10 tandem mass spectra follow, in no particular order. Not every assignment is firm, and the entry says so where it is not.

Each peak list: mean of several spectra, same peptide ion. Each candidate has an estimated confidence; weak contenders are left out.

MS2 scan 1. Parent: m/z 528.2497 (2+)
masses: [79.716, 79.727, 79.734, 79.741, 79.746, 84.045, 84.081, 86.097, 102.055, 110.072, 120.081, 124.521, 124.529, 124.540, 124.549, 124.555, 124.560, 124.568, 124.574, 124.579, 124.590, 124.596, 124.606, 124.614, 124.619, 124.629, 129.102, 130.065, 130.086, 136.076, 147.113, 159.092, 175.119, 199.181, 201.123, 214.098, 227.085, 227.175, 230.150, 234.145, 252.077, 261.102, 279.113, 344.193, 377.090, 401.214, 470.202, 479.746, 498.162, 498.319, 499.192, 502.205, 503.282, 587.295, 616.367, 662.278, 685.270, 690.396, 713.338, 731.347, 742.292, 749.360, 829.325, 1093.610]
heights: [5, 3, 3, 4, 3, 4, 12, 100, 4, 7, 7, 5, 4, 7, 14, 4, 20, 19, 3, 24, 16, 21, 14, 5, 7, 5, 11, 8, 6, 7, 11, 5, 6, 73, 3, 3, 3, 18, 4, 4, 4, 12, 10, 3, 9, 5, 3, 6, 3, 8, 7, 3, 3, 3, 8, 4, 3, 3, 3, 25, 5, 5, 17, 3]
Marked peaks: y1 147.113, y4 499.192, y5 685.270, y6 742.292, y7 829.325, b2 227.175, y1-H2O 129.102, y1-NH3 130.086, y2-H3PO4 230.150, y3-H3PO4 344.193, y4-H3PO4 401.214, y5-H3PO4 587.295, y7-H3PO4 731.347, a2 199.181, internal IS 201.123, K-NH3 immonium 84.081, L/I immonium 86.097, W immonium 159.092
Potential peptides:
* LISGWGNT(+79.97)K [99%]

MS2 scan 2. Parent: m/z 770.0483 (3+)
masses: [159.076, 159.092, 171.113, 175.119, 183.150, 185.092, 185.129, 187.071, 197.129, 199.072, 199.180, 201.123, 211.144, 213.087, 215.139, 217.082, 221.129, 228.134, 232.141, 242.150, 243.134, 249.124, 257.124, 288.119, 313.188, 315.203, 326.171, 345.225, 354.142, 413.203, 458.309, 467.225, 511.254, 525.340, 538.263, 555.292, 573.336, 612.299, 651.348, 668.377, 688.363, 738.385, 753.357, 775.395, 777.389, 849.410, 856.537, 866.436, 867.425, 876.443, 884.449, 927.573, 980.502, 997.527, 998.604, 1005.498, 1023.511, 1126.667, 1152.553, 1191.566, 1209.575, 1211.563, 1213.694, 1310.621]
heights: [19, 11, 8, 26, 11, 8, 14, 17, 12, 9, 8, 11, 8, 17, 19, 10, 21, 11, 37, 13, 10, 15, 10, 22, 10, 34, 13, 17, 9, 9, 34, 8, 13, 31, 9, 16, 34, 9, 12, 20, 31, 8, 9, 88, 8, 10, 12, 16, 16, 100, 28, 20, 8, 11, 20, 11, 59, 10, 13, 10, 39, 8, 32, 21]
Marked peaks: y1 175.119, y2 232.141, y3 345.225, y4 458.309, y5 573.336, y6 688.363, y7 775.395, y8 876.443, y9 1023.511, y10 1152.553, y11 1209.575, y12 1310.621, b2 185.129, b3 313.188, y9-H2O 1005.498, y11-H2O 1191.566, b5-H2O 538.263, b6-H2O 651.348, b7-H2O 738.385, b8-H2O 867.425, b9-H2O 980.502, internal TG 159.076, internal LG 171.113, internal GE 187.071, internal IT-H2O 197.129, internal SE-H2O 199.072, internal LS 201.123, internal IT 215.139, internal SE 217.082, internal FT-CO 221.129, internal EI 243.134, internal FT 249.124, internal QQ 257.124, internal TGE 288.119
Potential peptides:
* LAQQN(+0.98)LSEITGEFTSDDLLGR [99%]

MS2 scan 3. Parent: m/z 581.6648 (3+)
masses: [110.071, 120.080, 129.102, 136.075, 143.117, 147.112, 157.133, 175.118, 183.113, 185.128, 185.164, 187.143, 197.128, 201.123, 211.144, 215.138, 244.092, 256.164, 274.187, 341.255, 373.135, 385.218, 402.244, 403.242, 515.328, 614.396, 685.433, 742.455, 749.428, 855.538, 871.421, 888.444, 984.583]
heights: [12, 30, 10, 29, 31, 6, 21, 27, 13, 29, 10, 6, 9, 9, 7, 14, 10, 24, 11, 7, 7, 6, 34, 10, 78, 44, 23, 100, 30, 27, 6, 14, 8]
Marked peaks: y1 175.118, y2 274.187, y3 402.244, y4 515.328, y5 614.396, y6 685.433, y7 742.455, y8 855.538, y9 984.583, b2 185.128, b3 256.164, b8 888.444, y3-NH3 385.218, b8-NH3 871.421, a2 157.133, internal NE 244.092, internal NEE 373.135, F immonium 120.080, y3 M+1 403.242
Potential peptides:
* LAALFNEELGAVIQVR [99%]

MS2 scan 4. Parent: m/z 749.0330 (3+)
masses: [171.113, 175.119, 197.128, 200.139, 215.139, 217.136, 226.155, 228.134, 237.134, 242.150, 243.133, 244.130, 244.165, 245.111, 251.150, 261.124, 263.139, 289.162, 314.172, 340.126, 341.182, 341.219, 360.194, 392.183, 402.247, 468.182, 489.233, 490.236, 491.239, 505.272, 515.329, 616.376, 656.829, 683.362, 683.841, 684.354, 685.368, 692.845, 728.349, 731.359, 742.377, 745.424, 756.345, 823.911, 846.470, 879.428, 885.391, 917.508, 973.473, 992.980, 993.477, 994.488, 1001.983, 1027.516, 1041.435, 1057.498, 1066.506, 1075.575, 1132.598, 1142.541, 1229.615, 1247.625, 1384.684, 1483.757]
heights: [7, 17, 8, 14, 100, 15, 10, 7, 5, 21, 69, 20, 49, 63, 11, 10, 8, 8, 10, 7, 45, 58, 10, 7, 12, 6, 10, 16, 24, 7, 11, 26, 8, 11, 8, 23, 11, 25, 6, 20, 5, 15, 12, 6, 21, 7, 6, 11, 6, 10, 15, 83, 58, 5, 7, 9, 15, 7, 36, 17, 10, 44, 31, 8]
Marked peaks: y1 175.119, y2 289.162, y3 402.247, y4 515.329, y5 616.376, y6 745.424, y7 846.470, y8 917.508, y10 1075.575, y11 1132.598, y12 1247.625, y13 1384.684, y13++ 692.845, y14 1483.757, y14++ 742.377, y15++ 823.911, y18++ 973.473, y19++ 1001.983, y20++ 1066.506, b2 243.133, y12-H2O 1229.615, y13-H2O++ 683.841, y16-NH3++ 879.428, y19-H2O++ 992.980, y19-NH3++ 993.477, y20-H2O++ 1057.498, a2 215.139, internal IN-CO 200.139, internal IN 228.134, internal VH 237.134, internal YV 263.139, internal LIN 341.219
Potential peptides:
* LEGGNQYVHN(+0.98)GGTATETLINR [99%]

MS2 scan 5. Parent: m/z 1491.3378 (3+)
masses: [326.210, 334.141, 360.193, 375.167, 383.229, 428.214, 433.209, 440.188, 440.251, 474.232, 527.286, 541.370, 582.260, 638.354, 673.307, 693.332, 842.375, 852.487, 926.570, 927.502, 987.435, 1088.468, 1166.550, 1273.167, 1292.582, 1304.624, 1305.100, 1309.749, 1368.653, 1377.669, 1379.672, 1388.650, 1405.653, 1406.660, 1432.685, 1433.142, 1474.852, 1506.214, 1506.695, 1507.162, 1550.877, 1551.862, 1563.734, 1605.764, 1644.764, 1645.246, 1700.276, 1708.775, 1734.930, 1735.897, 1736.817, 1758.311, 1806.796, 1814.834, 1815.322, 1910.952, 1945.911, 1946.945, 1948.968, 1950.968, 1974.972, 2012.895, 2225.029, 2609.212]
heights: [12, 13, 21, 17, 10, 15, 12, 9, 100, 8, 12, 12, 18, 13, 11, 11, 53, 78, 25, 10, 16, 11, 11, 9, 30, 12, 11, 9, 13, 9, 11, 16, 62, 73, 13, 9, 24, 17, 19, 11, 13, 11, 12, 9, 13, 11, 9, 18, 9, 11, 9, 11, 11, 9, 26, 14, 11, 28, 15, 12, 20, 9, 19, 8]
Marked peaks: y5 582.260, y7 842.375, y16 1736.817, b8 987.435, b9 1088.468, b11 1292.582, b12 1405.653, b23++ 1304.624, b25++ 1368.653, b27++ 1432.685, b28++ 1506.214, b31++ 1644.764, b32++ 1708.775, b33++ 1758.311, b36++ 1945.911, y10-H2O 1166.550, b12-NH3 1388.650, b32-NH3++ 1700.276, b34-H2O++ 1806.796, a12 1377.669, internal GFE 334.141, internal PYV 360.193, internal VGFE 433.209, internal PYVGFE 693.332, b12 M+1 1406.660, b28++ M+1 1506.695, b31++ M+1 1645.246
Potential peptides:
* LGWSQYHDTGFIPNN(+0.98)GPTHENQLGAGAFGGYQVN(+0.98)PYVGFEM [65%]
* LGWSQYHDTGFIPNNGPTHEN(+0.98)QLGAGAFGGYQVN(+0.98)PYVGFEM [10%]
* LGWSQYHDTGFIPN(+0.98)NGPTHENQLGAGAFGGYQVN(+0.98)PYVGFEM [10%]

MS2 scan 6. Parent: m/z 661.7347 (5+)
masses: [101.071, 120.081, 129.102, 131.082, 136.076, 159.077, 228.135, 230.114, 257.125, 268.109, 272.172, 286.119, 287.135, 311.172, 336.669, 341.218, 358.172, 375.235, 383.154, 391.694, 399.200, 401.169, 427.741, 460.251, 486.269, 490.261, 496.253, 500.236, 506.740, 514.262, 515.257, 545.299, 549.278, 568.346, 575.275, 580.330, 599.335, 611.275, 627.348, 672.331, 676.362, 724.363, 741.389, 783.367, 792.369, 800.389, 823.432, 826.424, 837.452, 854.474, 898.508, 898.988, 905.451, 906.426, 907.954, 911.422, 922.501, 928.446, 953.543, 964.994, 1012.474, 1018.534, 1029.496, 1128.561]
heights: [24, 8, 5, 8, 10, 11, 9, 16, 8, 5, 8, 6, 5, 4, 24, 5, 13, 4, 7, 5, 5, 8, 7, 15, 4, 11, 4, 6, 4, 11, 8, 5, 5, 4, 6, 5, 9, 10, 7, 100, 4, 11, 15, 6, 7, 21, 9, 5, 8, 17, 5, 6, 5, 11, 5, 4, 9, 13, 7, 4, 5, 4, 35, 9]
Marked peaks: y3 375.235, y4 490.261, y6 676.362, b16++ 826.424, b17++ 907.954, Q immonium 101.071, F immonium 120.081, Y immonium 136.076
Potential peptides:
* KGQKVHVSISNEGADTYLFGPGIDDSVDLSR [60%]

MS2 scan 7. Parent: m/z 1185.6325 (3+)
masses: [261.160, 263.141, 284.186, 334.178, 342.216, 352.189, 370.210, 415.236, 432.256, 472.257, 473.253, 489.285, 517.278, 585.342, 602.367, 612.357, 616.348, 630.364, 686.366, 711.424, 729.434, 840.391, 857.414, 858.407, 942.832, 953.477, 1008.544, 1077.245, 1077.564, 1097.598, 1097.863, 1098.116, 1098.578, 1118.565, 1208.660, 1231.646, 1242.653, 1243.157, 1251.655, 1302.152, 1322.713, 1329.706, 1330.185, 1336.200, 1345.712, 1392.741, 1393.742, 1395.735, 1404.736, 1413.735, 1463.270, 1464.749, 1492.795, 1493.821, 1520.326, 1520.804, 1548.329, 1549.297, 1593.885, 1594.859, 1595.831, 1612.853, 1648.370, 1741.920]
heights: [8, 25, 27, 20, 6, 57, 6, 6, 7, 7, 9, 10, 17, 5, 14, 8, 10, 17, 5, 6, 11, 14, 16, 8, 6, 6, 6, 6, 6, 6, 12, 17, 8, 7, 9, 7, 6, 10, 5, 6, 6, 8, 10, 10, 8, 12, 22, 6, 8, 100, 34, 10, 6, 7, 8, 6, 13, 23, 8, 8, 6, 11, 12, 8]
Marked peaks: y4 473.253, y6 686.366, y10 1118.565, y11 1231.646, y22++ 1242.653, y24++ 1329.706, y26++ 1413.735, y27++ 1463.270, y29++ 1548.329, b2 261.160, b6 517.278, b7 630.364, b8 729.434, b22++ 1098.578, y26-H2O++ 1404.736, b7-H2O 612.357, b8-H2O 711.424, a6 489.285, a7 602.367, y22++ M+1 1243.157
Potential peptides:
* LFAGAGIVPASSPLGEWRETGVKLSTMLNVFGLH [90%]

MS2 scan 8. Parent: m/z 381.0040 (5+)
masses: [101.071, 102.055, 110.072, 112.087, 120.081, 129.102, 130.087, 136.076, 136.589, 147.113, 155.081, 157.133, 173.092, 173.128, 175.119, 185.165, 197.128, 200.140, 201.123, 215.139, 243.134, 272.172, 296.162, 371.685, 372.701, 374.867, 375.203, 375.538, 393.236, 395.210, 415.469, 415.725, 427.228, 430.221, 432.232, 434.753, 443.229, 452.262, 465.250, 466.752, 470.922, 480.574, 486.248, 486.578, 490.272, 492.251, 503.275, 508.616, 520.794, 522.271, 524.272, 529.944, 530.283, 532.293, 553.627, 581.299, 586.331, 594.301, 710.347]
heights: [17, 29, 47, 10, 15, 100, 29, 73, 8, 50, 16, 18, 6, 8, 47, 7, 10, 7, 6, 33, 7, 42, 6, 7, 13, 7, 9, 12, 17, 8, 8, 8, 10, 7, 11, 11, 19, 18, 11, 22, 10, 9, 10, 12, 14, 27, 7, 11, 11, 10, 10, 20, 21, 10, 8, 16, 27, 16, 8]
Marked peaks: y1 175.119, y2 272.172, y2++ 136.589, y5 586.331, y7++ 393.236, y8++ 466.752, y12+++ 492.251, y13+++ 529.944, y14+++ 553.627, b2 243.134, y8-CH4SO++ 434.753, y9-NH3++ 522.271, b3-H2O 296.162, a2 215.139, Q immonium 101.071, E immonium 102.055, R-NH3 immonium 112.087, y13+++ M+1 530.283
Potential peptides:
* LEALREEQM(+15.99)AKGEKPR [99%]

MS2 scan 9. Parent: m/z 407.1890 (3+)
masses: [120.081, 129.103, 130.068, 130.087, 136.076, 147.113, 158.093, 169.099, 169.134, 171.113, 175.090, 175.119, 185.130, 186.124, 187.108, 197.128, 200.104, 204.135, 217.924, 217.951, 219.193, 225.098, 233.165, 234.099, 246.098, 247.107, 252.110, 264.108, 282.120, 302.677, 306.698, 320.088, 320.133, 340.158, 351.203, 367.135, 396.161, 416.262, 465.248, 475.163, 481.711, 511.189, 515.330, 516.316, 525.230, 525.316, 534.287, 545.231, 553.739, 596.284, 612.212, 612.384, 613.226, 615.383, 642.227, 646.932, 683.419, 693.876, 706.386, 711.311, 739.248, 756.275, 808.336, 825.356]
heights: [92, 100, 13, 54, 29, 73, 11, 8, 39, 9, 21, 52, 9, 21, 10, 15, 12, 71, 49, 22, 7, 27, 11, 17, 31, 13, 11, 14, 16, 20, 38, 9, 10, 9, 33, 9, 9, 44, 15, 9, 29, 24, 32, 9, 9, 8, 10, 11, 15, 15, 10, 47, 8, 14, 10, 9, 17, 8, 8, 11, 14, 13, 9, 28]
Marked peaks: y1 147.113, y2 204.135, y3 351.203, y4 465.248, y5 596.284, y6 711.311, y7 825.356, y8++ 481.711, y9++ 525.230, y10++ 553.739, b2 171.113, y1-H2O 129.103, y1-NH3 130.087, y2-H2O 186.124, y2-NH3 187.108, y7-NH3 808.336, internal GSH-H2O 264.108, internal GSH 282.120, internal HND 367.135, internal GSHN 396.161, internal NDMN 475.163, F immonium 120.081
Potential peptides:
* LGSHNDMNFGK [99%]

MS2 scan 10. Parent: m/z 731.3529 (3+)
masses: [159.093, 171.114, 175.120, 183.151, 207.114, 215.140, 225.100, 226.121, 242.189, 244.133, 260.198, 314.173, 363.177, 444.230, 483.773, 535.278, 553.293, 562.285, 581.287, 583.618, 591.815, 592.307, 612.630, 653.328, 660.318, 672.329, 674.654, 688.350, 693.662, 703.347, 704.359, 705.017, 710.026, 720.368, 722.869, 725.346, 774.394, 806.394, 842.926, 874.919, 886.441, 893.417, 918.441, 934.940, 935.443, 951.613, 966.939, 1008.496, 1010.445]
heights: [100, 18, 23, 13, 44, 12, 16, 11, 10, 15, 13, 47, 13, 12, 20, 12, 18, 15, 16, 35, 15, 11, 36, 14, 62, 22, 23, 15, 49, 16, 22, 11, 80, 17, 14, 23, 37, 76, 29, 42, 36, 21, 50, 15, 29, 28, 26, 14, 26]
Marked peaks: y2 260.198, y8++ 535.278, y9++ 591.815, y11++ 720.368, y13++ 806.394, y14++ 874.919, y15++ 918.441, y15+++ 612.630, y16+++ 674.654, y17+++ 693.662, b2 171.114, b4 444.230, b5 581.287, b9 1010.445, b15++ 893.417, b16++ 966.939, y2-H2O 242.189, y13-CH4SO++ 774.394, y14-CH4SO++ 842.926, y15-CH4SO++ 886.441, a5 553.293, p-CH4SO+++ 710.026, W immonium 159.093, y9++ M+1 592.307
Potential peptides:
* LGWSHGDQEIFTREEM(+15.99)IK [99%]

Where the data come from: The sample analysed here came from Escherichia coli. Fragmentation type: HCD.